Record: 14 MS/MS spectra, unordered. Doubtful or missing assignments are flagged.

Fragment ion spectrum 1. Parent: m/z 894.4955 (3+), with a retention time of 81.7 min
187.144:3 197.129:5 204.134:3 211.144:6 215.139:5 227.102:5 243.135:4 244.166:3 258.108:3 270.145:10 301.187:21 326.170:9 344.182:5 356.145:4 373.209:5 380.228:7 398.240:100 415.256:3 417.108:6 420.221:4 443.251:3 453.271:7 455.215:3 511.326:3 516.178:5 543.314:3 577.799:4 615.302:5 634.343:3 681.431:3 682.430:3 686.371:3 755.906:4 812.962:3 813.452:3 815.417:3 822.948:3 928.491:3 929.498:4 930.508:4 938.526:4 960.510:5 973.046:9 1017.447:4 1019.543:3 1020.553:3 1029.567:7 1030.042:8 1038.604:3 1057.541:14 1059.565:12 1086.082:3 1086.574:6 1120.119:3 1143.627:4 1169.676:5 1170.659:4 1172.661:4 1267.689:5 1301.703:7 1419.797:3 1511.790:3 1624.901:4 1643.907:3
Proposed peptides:
#1 LTEVKDELEPLLELVEQGIIPPGK + a sodium ion in place of a proton (+21.982 Da) (site open) (0.90)
Source protein: Something about silencing protein 10 (UTP3, Q9NQZ2)
Labelled peaks: y4 at 398.240, y3 at 301.187, b9 at 1057.541, b3-H2O at 326.170, int. LEPL at 453.271, y12 at 1301.703, y4-H2O at 380.228, b19++ isotope at 1086.574, int. PL at 211.144, b3 at 344.182, b2-H2O at 197.129, b11 at 1267.689, int. EP at 227.102, b2 at 215.139, y9 at 938.526, b10++ at 577.799, b8 2nd isotope at 930.508, int. EL at 243.135, b8 isotope at 929.498, y5 at 511.326, a2 at 187.144, b8 at 928.491, b19++ at 1086.082, b7 at 815.417, b6 at 686.371, int. EQ at 258.108, y15++ at 812.962, y7 at 681.431, y2 at 204.134, a4 at 415.256, y20++ at 1120.119, b4 at 443.251, b11++ at 634.343, b14++ at 822.948

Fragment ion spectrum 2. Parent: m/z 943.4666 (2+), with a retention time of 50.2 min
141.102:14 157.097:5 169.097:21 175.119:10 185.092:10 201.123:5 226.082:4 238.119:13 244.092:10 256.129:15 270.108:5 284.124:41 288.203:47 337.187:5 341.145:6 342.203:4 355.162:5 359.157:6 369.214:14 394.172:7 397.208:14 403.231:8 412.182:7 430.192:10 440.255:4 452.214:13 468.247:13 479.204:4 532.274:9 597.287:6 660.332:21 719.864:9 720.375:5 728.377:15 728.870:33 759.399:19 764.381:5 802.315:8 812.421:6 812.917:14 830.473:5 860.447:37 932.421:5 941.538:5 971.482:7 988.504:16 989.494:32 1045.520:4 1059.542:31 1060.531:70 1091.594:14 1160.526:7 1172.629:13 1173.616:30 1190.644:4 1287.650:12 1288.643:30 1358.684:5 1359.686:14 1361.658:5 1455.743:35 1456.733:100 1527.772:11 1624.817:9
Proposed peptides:
#1 SSSPAPADIAQ[Deamidated]TVQEDLR (0.95)
Mass error: +6.4 ppm | Explained intensity: 76% | Source protein: Ras GTPase-activating protein-binding protein 1 (G3BP1, Q13283)
Labelled peaks: y13 at 1456.733, y9 at 1060.531, y2 at 288.203, int. PAD at 284.124, y7 at 860.447, y13++ at 728.870, y8 at 989.494, y11 at 1288.643, y10 at 1173.616, y5 at 660.332, int. PA at 169.097, y6 at 759.399, int. SPA at 256.129, int. PA-CO at 141.102, int. PADI at 397.208, y15++ at 812.917, y12 at 1359.686, int. SPA-H2O at 238.119, int. PAPAD at 452.214, int. PADIA at 468.247, y14 at 1527.772, y1 at 175.119, b3-H2O at 244.092, int. SP at 185.092, b5 at 430.192, y15 at 1624.817, y13-H2O++ at 719.864, y4 at 532.274, y3 at 403.231, b5-H2O at 412.182, y8-H2O at 971.482, b4 at 359.157, int. PADIAQ[Deamidated] at 597.287, b4-H2O at 341.145, int. APAD at 355.162, y14++ at 764.381, int. TV at 201.123, int. PAPA at 337.187, int. SP-CO at 157.097

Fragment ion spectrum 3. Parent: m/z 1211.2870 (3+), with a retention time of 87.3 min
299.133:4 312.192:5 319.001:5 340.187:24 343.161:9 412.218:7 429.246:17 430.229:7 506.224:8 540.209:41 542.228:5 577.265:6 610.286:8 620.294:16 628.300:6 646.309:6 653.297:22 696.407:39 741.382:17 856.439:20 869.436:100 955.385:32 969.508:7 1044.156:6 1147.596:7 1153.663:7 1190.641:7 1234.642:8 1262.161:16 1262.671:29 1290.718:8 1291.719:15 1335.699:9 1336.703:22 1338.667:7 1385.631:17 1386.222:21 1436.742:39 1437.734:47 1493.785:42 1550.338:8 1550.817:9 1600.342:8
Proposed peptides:
#1 TDSQTLLTTFGSLEQLIAASREDLALC[Carbamidomethyl]PGLGPQK selected as M+1 (0.90)
Explained intensity: 37% | Source protein: DNA excision repair protein ERCC-1 (ERCC1, P07992)
Labelled peaks: y27++ at 1436.742, y7 at 696.407, y24++ isotope at 1262.671, y7-NH3++ at 340.187, y26++ at 1386.222, y8 at 856.439, b7-H2O at 741.382, y4 at 429.246, y24++ at 1262.161, y25++ at 1335.699, y30++ at 1600.342, y11 at 1153.663, int. SQTL at 430.229, y4-NH3 at 412.218, y9 at 969.508, b6 at 646.309, b6-H2O at 628.300

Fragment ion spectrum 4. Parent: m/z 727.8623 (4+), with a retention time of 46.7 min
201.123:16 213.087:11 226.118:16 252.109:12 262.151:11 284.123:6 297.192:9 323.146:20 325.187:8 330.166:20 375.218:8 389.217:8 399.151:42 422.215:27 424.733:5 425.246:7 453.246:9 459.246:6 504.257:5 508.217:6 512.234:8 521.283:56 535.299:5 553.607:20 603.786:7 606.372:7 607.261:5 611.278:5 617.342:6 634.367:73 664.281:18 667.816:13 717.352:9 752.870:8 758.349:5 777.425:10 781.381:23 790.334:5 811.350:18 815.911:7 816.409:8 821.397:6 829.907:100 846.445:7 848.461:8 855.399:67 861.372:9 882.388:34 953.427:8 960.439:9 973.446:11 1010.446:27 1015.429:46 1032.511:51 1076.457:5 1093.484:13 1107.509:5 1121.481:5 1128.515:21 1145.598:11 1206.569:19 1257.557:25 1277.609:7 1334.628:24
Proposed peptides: not identified

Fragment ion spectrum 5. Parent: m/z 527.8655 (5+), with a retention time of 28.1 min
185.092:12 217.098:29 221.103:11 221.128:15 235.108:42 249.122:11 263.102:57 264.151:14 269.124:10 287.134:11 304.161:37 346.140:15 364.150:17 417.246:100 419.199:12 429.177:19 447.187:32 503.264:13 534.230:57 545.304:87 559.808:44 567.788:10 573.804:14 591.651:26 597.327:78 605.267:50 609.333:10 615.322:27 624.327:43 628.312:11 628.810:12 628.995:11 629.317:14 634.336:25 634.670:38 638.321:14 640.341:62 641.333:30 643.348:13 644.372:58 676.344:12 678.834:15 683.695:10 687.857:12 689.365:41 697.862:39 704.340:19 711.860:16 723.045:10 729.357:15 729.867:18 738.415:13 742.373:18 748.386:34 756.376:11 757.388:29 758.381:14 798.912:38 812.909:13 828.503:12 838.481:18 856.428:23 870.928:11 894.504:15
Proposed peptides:
#1 FDTTFESARPTQTHM[Carbamidomethyl]ALVQLER (0.20)
#2 FDTTFESARPTQTH[Carbamidomethyl]MALVQLER (0.15)
These differ only in where the modification sits.
Labelled peaks under the best match: y3 at 417.246, y4 at 545.304, y5 at 644.372, b2 at 263.102, a2 at 235.108, y2 at 304.161, b4-H2O at 447.187, b3 at 364.150, b3-H2O at 346.140, y4-H2O++ at 264.151, y2-NH3 at 287.134

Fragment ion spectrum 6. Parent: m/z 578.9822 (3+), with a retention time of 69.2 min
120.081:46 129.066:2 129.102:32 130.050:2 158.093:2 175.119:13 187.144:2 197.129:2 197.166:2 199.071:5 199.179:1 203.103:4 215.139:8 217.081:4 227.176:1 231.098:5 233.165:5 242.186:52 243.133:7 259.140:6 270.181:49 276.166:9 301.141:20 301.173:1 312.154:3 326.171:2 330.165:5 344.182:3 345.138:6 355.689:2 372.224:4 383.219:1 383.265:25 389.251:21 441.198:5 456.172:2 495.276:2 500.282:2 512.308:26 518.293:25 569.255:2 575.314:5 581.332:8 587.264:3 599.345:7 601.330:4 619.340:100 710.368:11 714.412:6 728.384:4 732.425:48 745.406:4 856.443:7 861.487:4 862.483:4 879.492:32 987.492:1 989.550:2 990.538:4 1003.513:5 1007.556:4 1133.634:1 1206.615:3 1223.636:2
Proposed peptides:
#1 [Carbamidomethyl]-VLLESEQFLTELTR (0.75)
Labelled peaks: y5 at 619.340, a2 at 242.186, b2 at 270.181, y6 at 732.425, imm. F at 120.081, y7 at 879.492, a1 at 129.102, b4 at 512.308, b3 at 383.265, y4 at 518.293, y3 at 389.251, y1 at 175.119, b6-H2O at 710.368, y2 at 276.166, b5-H2O at 581.332, int. LT at 215.139, b7 at 856.443, b5 at 599.345, int. LE at 243.133, y2-NH3 at 259.140, int. SEQ at 345.138, y6-H2O at 714.412, int. LES at 330.165, int. ES-H2O at 199.071, int. TE at 231.098, b8 at 1003.513, int. ES at 217.081, y7-H2O isotope at 862.483, b6 at 728.384, y7-H2O at 861.487, y5-H2O at 601.330, y3-NH3 at 372.224, int. TE-CO at 203.103, y8 at 1007.556, int. LTE at 344.182, int. LES-H2O at 312.154, y8-H2O++ at 495.276, y4-H2O at 500.282, y1-NH3 at 158.093, y8-H2O at 989.550, int. LT-H2O at 197.129, int. LTE-H2O at 326.171, y10 at 1223.636, int. LT-CO at 187.144, int. LL-CO at 199.179, int. LL at 227.176

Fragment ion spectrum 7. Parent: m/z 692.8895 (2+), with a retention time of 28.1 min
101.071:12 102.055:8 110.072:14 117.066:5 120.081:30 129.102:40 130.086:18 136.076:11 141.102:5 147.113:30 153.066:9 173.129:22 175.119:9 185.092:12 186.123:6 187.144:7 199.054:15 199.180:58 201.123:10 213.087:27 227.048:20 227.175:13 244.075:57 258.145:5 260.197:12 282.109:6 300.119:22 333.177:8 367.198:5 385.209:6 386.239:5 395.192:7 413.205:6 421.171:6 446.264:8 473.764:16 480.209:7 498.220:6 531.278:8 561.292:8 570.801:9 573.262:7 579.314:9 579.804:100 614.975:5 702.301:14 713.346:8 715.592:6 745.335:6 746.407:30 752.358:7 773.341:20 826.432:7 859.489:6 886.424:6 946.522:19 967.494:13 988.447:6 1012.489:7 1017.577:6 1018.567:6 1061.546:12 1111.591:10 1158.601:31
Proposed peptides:
#1 LIPDSIGKDIE[Carbamidomethyl]K (0.80)
#2 LIPDSIGKD[Carbamidomethyl]IEK (0.05)
These differ only in where the modification sits.
Source protein: Small ribosomal subunit protein eS1 (RPS3A, P61247)
Labelled peaks under the best match: y10++ at 579.804, a2 at 199.180, y1-H2O at 129.102, y10 at 1158.601, y1 at 147.113, y6 at 746.407, int. PD at 213.087, int. SI-CO at 173.129, int. PDS at 300.119, y8 at 946.522, y1-NH3 at 130.086, y8++ at 473.764, b2 at 227.175, int. PD-CO at 185.092, y9 at 1061.546, int. SI at 201.123, y10-H2O++ at 570.801, y9++ at 531.278, y2 at 333.177, y4 at 561.292, y3 at 446.264, y7 at 859.489, int. PDS-H2O at 282.109, int. GK at 186.123, int. IPDS at 413.205, int. SIG at 258.145, int. SIGK at 386.239

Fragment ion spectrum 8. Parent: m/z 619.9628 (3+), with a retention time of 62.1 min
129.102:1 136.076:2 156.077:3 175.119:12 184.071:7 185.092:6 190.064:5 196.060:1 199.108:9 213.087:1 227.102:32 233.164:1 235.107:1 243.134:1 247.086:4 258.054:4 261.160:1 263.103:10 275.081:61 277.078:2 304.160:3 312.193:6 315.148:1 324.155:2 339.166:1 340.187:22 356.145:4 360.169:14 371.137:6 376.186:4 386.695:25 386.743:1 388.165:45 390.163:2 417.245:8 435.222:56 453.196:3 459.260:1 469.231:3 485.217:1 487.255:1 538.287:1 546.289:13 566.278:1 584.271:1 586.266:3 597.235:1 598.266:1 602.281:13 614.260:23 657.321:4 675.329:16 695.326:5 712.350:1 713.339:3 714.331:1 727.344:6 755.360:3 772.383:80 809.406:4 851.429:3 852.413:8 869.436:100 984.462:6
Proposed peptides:
#1 [Carbamidomethyl]-C[Carbamidomethyl]GLPEIFDPPEELER (0.75)
Labelled peaks: y7 at 869.436, y6 at 772.383, b2 at 275.081, y7++ at 435.222, b3 at 388.165, int. PE at 227.102, y6++ at 386.695, b5 at 614.260, int. LPE at 340.187, y5 at 675.329, a3 at 360.169, int. PEIFD at 602.281, y4 at 546.289, y1 at 175.119, int. FD at 263.103, int. PE-CO at 199.108, y7-NH3 at 852.413, y3 at 417.245, y8 at 984.462, b6 at 727.344, int. DP-CO at 185.092, a1 at 190.064, int. PPEELE at 695.326, int. PEE at 356.145, a2 at 247.086, int. IFD at 376.186, y5-H2O at 657.321, y6-NH3 at 755.360, a5 at 586.266, int. PEEL at 469.231, y7-H2O at 851.429, y2 at 304.160, int. PPEE at 453.196, int. PPE at 324.155, int. FD-CO at 235.107, int. PEIF at 487.255, int. DP at 213.087, int. PPEEL at 566.278, int. IF at 261.160, int. EI at 243.134, int. IF-CO at 233.164, b4 at 485.217

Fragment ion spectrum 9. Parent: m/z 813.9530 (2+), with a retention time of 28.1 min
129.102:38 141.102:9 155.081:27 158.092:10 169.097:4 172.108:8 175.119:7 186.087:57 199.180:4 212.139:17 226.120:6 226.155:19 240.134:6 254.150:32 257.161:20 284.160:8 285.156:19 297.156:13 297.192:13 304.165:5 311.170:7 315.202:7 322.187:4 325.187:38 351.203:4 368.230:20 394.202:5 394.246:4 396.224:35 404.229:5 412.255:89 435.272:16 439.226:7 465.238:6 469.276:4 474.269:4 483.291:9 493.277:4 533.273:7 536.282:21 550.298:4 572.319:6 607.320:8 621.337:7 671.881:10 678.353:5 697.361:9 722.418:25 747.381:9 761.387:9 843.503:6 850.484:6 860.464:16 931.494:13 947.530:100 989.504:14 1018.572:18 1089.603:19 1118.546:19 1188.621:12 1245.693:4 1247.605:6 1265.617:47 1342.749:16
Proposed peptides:
#1 [Carbamidomethyl]-AGVPGVAAPGAPAAAPPAK (0.75)
Labelled peaks: y11 at 947.530, y4 at 412.255, b2 at 186.087, y1-H2O at 129.102, int. PGVA at 325.187, int. PGVAA at 396.224, int. GVP at 254.150, int. PG at 155.081, y8 at 722.418, a3 at 257.161, b3 at 285.156, y13 at 1089.603, y12 at 1018.572, y16 at 1342.749, y3-H2O at 297.192, int. AAPG at 297.156, y16++ at 671.881, a2 at 158.092, int. AP-CO at 141.102, y5 at 483.291, y3 at 315.202, b5 at 439.226, int. GVPG at 311.170, int. APG at 226.120, y10 at 850.484, int. AAP at 240.134, y11++ at 474.269, y4-H2O at 394.246, y15 at 1245.693, int. AP at 169.097, int. PGVAAP at 493.277

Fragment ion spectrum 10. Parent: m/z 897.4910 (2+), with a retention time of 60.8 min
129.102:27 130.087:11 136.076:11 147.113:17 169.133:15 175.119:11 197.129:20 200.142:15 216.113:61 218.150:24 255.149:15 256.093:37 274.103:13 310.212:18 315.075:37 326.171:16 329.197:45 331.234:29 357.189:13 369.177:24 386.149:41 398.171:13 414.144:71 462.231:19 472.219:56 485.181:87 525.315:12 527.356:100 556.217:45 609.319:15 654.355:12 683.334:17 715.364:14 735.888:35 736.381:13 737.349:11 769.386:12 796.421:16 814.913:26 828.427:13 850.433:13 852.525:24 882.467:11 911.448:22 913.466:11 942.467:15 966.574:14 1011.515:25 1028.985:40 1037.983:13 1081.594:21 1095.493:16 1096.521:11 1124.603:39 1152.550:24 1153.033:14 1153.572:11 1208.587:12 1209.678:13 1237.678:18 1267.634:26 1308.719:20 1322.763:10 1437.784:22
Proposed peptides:
#1 [Carbamidomethyl]-WLDLKDNPLDPVLAK (0.75)
Labelled peaks: y5 at 527.356, a1 at 216.113, b3 at 472.219, a2 at 329.197, y3 at 331.234, y1-H2O at 129.102, b10 at 1267.634, y2 at 218.150, y8 at 852.525, y13 at 1437.784, y10 at 1081.594, int. PVL at 310.212, y1 at 147.113, int. PLD at 326.171, b7 at 942.467, y9 at 966.574, b2 at 357.189, y11 at 1209.678, b6 at 828.427, y1-NH3 at 130.087, y12 at 1322.763

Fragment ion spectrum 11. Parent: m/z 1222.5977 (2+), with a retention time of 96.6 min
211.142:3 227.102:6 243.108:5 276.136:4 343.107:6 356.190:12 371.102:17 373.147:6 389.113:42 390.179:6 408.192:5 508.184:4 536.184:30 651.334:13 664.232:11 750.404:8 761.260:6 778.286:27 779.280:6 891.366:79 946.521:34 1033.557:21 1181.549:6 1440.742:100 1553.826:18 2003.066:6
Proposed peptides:
#1 C[Pyro-carbamidomethyl]SSAFQNLLPFYSPVVEDFIK (0.70)
Labelled peaks: y12 at 1440.742, b8 at 891.366, b4 at 389.113, y8 at 946.521, b5 at 536.184, b7 at 778.286, y9 at 1033.557, y13 at 1553.826, b4-H2O at 371.102, y5 at 651.334, b6 at 664.232, y6 at 750.404, int. FQN at 390.179, b7-NH3 at 761.260, int. QN at 243.108, int. PFY at 408.192, a5 at 508.184, int. FQ at 276.136, int. LP at 211.142

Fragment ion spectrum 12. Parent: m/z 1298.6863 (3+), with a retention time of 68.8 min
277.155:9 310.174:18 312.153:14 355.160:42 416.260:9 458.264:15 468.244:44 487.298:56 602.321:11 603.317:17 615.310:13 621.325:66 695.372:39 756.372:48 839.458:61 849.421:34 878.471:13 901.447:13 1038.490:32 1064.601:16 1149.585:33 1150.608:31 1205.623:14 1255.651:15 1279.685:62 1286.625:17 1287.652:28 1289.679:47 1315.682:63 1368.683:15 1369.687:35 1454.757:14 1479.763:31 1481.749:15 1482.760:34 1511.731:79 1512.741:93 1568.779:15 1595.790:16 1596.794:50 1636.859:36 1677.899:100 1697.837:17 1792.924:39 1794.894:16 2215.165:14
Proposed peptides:
#1 VTEKYPELQNLPQ[Deamidated]ELFAVDPTTVSQGLKDEVLYK selected as M+1 (0.40)
#2 VTEKYPELQNLPQELFAVDPTTVSQGLKDEVLYK selected as M+2 (0.15)
The 1 Da shift has two readings: isotope or deamidation.
Labelled peaks under the best match: y15 at 1677.899, b5 at 621.325, b11 at 1315.682, y11 at 1279.685, y15++ at 839.458, y23++ at 1289.679, int. PELQ at 468.244, y16 at 1792.924, int. PELQNL at 695.372, y29++ at 1636.859, y2 at 310.174, b5-H2O at 603.317, y9 at 1064.601, b4 at 458.264, b3-H2O at 312.153

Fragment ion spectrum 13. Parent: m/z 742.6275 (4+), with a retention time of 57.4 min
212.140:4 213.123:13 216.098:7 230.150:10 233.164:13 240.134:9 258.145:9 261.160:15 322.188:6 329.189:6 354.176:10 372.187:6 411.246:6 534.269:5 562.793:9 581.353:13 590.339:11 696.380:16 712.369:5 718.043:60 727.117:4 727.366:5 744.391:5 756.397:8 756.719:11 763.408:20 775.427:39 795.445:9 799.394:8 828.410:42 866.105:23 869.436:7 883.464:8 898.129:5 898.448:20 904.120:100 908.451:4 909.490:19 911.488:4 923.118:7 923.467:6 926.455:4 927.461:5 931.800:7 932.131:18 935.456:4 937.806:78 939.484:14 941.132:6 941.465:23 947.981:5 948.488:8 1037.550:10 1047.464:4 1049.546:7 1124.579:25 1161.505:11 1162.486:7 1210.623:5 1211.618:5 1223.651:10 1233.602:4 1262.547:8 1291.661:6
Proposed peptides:
#1 [Carbamidomethyl]-VTNLSEDTRETDLQELFRPFGSISR (0.70)
Labelled peaks: y23+++ at 904.120, y24+++ at 937.806, y18+++ at 718.043, y21+++ at 828.410, y13++ at 775.427, y22+++ at 866.105, y7 at 763.408, b24+++ isotope at 932.131, int. LF at 261.160, y16-NH3++ at 939.484, int. LF-CO at 233.164, y10++ at 590.339, a2 at 230.150, b3-H2O at 354.176, b2-H2O at 240.134, b2 at 258.145, y20+++ at 799.394, y16++ isotope at 948.488, y15++ at 883.464, int. TN at 216.098, b24+++ at 931.800, y9-NH3 at 1049.546, b3 at 372.187, y16++ at 947.981, y21-NH3++ at 1233.602

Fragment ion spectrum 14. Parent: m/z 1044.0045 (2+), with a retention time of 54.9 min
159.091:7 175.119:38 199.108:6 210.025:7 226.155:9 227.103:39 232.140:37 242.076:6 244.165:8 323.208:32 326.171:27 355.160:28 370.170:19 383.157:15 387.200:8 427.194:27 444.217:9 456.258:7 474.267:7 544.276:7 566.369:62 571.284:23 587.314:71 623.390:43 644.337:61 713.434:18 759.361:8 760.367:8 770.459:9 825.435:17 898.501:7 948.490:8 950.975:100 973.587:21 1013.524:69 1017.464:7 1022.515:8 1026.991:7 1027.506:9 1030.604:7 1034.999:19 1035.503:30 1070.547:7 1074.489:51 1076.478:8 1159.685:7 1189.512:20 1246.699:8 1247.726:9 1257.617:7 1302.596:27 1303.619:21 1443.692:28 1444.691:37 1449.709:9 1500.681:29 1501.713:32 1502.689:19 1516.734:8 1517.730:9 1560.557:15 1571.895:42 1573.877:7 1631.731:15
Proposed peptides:
#1 GELRDTILDWEDSLPD[Carbamidomethyl]R (0.35)
#2 GELRDTILDWED[Carbamidomethyl]SLPDR (0.30)
These differ only in where the modification sits.
Labelled peaks under the best match: y15++ at 950.975, b9 at 1013.524, y5 at 644.337, y8 at 1074.489, y1 at 175.119, b12 isotope at 1444.691, precursor-NH3++ at 1035.503, b12 at 1443.692, y3-NH3 at 427.194, y10 at 1302.596, b5 at 571.284, y9 at 1189.512, precursor-H2O++ at 1034.999, y12 isotope at 1517.730, y3 at 444.217, y12 at 1516.734, y6 at 759.361, b8 at 898.501, imm. W at 159.091, b4 at 456.258

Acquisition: Source organism: Homo sapiens. The study asks how SIRT6 and the anaphase-promoting complex (APC/C) regulate each other during mitosis. HEK293T cells stably expressing FLAG-tagged SIRT6 or an empty vector were arrested in mitosis with paclitaxel, and anti-FLAG immunoprecipitates were analysed by affinity purification mass spectrometry to find SIRT6 interaction partners. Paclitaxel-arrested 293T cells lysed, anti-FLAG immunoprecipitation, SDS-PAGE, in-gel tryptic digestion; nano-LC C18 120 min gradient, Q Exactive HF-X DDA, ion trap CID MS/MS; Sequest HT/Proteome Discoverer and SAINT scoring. The sample: strain: HEK293T; material: cells; treatment: paclitaxel (mitotic arrest); time: mitosis; medium: DMEM with 10% fetal bovine serum; extract: anti-FLAG immunoprecipitation, in-gel digest. Proteins were subjected to digestion with trypsin. How were the ions fragmented? By HCD.